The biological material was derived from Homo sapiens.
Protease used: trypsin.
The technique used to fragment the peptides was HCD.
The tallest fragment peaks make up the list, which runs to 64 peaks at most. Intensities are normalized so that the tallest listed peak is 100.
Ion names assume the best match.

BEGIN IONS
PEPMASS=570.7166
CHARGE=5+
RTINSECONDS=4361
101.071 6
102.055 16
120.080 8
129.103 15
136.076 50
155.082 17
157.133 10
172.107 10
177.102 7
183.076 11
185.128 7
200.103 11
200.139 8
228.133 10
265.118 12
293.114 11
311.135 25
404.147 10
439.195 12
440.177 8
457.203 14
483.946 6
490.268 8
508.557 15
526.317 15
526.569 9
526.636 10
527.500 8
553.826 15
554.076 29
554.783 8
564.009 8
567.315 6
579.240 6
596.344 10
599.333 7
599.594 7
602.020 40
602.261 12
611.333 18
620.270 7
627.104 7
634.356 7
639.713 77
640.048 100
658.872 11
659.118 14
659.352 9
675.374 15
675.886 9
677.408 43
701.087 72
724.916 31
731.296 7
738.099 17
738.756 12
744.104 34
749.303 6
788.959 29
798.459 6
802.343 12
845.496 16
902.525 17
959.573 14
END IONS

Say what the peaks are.
y8 2+	490.268
y9 2+ +E	554.783
y10 2+ +L	611.333
y11 2+ +K	675.374
y12 2+ +V	724.916
y13 2+ +K	788.959
y13 3+	526.317
y14 2+ +I	845.496
y14 3+	564.009
y15 2+ +N	902.525
y15 3+	602.020
y16 3+ +L	639.713
y17 3+ +L	677.408
y18 3+ +A	701.087
y19 3+ +E	744.104
y20 3+ +Y	798.459
b2 +QA	200.103
b4 +QE	457.203
b5 +Y	620.270
b6 +E	749.303
b2-NH3	183.076
b3-NH3	311.135
b4-H2O	439.195
b4-NH3	440.177
b5-H2O	602.261
b6-H2O	731.296
b7-H2O	802.343
a1	101.071
a2	172.107
parent-NH3 5+	567.315
internal AL-CO	157.133
internal AL	185.128
internal LN-CO	200.139
internal LN	228.133
internal TY	265.118
internal EY	293.114
Imm-E	102.055
Imm-Y	136.076
y16 3+ isotope	640.048

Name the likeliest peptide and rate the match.
QAQEYEALLNIKVKLEAEIATYRR (confident)

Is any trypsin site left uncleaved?
Cleavage did not occur after K12, K14 and R23; the total is 3.